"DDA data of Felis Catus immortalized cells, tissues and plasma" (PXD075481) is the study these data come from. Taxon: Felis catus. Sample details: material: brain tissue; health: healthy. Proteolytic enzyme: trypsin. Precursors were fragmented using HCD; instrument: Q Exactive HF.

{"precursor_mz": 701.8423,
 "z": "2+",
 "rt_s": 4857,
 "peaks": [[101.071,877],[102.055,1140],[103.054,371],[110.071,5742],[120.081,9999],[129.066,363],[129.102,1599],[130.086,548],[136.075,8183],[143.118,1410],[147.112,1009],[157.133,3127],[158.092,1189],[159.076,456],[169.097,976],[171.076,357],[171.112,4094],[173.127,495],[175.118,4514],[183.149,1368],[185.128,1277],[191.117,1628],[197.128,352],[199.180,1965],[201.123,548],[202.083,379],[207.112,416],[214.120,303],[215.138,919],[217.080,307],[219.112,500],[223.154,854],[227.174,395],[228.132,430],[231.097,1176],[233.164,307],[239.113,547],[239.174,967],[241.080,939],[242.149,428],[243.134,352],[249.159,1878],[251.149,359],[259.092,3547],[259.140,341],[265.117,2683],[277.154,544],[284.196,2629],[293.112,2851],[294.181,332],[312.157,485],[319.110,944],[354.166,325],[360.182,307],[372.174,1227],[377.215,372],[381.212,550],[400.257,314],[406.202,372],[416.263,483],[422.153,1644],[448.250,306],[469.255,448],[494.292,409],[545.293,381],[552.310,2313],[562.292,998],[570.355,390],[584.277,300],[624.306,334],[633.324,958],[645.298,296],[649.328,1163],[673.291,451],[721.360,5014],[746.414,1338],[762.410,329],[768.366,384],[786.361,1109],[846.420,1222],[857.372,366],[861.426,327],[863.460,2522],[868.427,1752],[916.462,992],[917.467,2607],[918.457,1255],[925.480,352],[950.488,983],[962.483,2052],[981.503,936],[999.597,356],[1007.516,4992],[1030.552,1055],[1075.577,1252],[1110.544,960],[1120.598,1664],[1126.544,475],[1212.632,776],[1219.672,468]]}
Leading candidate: YEELFPAFSGSR
Reliability: 99%
Modifications: none
Elemental formula: C65H91N15O20
Calculated mass: 1401.6565 Da
Cleavages seen: 7 of 11
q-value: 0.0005
Protein match: NSF attachment protein alpha (NAPA, A0ABI8AB29)
Organism: Felis catus
Observed mass: 1401.670 Da
Order not shown by the fragments: Y1-E2, A7-F8, S9-S11
Peak labels:
- imm. E, 102.055
- imm. F, 120.081
- imm. Y, 136.075
- y1-17, 158.092
- y1, 175.118
- a2, 265.117
- b2, 293.112
- int. EEL-18, 354.166
- int. EEL, 372.174
- y4, 406.202
- b3, 422.153
- y6, 624.306
- y7, 721.360
- y8, 868.427
- y9, 981.503
- y10, 1110.544
Probable second peptide in the scan: VALIGSPVDLTYR (2+), giving b2 171.112, b3 284.196, y4 552.310, y7 863.460, y8 950.488, y10 1120.598